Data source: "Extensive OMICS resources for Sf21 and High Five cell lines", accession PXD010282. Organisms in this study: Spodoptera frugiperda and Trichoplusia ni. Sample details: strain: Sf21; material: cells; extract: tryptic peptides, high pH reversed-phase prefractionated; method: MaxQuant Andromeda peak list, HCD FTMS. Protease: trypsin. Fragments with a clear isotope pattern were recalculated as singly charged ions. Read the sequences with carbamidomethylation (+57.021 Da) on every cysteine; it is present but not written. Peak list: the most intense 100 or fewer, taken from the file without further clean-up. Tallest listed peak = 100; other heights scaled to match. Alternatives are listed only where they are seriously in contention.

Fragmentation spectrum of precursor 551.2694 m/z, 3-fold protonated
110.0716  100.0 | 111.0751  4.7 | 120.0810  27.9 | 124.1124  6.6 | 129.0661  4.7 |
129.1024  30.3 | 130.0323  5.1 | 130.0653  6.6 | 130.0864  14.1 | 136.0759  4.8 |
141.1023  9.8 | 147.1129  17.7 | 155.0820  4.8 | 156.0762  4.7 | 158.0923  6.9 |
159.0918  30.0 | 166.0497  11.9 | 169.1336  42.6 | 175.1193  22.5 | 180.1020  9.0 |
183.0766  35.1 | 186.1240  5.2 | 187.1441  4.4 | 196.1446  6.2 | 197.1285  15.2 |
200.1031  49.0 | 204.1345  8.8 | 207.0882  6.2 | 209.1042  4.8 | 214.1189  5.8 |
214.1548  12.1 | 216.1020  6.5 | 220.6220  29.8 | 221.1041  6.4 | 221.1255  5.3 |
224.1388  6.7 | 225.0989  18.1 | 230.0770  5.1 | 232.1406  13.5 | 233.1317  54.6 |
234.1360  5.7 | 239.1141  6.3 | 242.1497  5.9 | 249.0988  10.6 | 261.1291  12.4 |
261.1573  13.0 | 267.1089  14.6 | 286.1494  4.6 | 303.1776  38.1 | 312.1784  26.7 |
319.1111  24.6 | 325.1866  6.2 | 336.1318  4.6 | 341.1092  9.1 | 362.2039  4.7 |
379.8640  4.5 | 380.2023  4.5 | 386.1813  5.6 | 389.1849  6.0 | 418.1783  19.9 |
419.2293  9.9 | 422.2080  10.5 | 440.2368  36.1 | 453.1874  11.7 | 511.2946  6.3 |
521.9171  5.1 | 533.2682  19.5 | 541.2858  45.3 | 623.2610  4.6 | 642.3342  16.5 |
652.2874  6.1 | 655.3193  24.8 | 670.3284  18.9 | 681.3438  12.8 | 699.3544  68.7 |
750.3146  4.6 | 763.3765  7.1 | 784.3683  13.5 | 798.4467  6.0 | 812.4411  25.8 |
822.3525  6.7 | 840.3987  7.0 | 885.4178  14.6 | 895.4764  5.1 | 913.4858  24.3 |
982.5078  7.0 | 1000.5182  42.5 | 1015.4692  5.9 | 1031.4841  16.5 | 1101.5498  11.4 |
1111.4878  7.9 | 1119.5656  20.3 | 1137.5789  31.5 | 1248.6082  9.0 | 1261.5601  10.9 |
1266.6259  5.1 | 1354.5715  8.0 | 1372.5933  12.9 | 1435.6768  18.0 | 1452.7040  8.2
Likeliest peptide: AQWEHSTLGTTHAGR (high, 99%)
Elemental formula: C70H106N24O23
Calculated monoisotopic mass: 1650.7863 Da
Precursor mass error: +0.1 ppm
Intensity explained: 54%
Source protein: Structural maintenance of chromosomes protein (LOC118268960, A0A2H1WK95)
Protein's organism: Spodoptera frugiperda
Precursor neutral mass: 1650.786 Da
Order taken from the database: A1-Q2
Identified fragments:
| m/z | ion |
|---|---|
| 110.0716 | imm. H |
| 699.3544 | y7 |
| 200.1031 | b2 |
| 541.2858 | y5 |
| 1000.5182 | y10 |
| 303.1776 | y3 |
| 440.2368 | y4 |
| 183.0766 | b2-NH3 |
| 1137.5789 | y11 |
| 159.0918 | imm. W |
| 220.6220 | y4++ |
| 812.4411 | y8 |
| 913.4858 | y9 |
| 175.1193 | y1 |
| 1119.5656 | y11-H2O |
| 225.0989 | int. HS |
| 1435.6768 | y13-NH3 |
| 642.3342 | y6 |
| 267.1089 | int. EH |
| 232.1406 | y2 |
| 681.3438 | y7-H2O |
| 453.1874 | int. WEH |
| 249.0988 | int. EH-H2O |
| 1248.6082 | y12-H2O |
| 1452.7040 | y13 |
| 982.5078 | y10-H2O |
| 158.0923 | y1-NH3 |
| 822.3525 | b7-H2O |
| 221.1041 | int. TH-H2O |
| 239.1141 | int. TH |
| 207.0882 | int. HS-H2O |
| 652.2874 | b5 |
| 386.1813 | b3 |
| 221.1255 | y4++ 13C |
| 895.4764 | y9-H2O |
| 1266.6259 | y12 |
| 209.1042 | int. HA |
| 111.0751 | imm. H 13C |
| 129.0661 | int. AG |
| 286.1494 | y3-NH3 |